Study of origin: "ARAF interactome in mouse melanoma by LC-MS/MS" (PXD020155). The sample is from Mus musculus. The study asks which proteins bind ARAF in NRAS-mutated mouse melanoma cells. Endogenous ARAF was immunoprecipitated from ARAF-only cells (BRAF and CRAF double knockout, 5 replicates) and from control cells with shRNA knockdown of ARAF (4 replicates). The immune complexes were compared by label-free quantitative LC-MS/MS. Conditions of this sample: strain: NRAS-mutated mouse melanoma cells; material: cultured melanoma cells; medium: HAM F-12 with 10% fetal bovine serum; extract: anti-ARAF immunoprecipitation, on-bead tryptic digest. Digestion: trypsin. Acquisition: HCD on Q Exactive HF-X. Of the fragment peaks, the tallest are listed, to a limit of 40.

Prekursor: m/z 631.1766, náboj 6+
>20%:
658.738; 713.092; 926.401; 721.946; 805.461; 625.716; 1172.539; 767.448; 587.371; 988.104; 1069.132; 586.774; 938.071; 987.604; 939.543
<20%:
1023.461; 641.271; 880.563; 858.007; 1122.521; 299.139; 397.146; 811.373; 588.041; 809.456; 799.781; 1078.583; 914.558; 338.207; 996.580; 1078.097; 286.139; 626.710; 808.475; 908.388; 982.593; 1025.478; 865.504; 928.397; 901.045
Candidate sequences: {"FVDGLMIHSGDPVNYYVDTAVRHVLLRQGVLGIK": "uncertain"}
Precursor neutral mass: 3781.016 Da
Matched peaks:
286.139,int DGL
397.146,int HSGD
586.774,b11++
587.371,y16+++
625.716,y17+++
658.738,y18+++
713.092,y19+++
767.448,y20+++
805.461,y21+++
880.563,y16++
938.071,y17++
987.604,y18++
988.104,y18++ isotope
1069.132,y19++
1172.539,b11